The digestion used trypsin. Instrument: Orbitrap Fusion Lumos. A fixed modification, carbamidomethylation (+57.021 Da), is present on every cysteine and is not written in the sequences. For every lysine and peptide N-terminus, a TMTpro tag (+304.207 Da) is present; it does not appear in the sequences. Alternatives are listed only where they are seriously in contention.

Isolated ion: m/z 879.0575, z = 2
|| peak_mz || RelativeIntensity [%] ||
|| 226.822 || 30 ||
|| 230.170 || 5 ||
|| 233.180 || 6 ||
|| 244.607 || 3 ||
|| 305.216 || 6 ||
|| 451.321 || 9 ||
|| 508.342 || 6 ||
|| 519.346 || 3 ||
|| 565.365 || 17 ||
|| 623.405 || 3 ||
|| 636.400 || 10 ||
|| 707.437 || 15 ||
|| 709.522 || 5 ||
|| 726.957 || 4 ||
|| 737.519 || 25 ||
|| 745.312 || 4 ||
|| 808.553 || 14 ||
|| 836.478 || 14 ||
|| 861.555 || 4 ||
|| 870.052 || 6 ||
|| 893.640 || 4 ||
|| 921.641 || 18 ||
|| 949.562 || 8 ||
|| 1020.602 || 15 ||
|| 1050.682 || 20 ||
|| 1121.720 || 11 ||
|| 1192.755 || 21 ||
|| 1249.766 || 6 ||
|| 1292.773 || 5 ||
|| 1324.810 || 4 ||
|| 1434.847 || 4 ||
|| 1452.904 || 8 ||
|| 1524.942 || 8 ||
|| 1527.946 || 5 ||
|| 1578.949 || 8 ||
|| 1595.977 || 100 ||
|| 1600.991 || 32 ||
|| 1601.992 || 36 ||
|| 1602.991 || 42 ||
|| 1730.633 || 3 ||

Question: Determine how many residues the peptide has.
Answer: Peptide length = 9 residues.

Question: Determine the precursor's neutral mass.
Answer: Using (m/z − 1.00728) × 2, the mass is 1756.100 Da.

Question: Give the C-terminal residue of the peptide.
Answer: Lysine, written K.

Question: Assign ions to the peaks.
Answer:
ion	m/z
intact tag	305.216
y1	451.321
y2	508.342
y3	565.365
y4	636.400
y5	707.437
a1	709.522
b1	737.519
b2	808.553
y6	836.478
p-H2O(2+)	870.052
a3	893.640
b3	921.641
y7	949.562
y8	1020.602
b4	1050.682
b5	1121.720
b6	1192.755
b7	1249.766

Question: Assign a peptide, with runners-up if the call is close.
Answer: KAIEAAGGK
Probability: 99%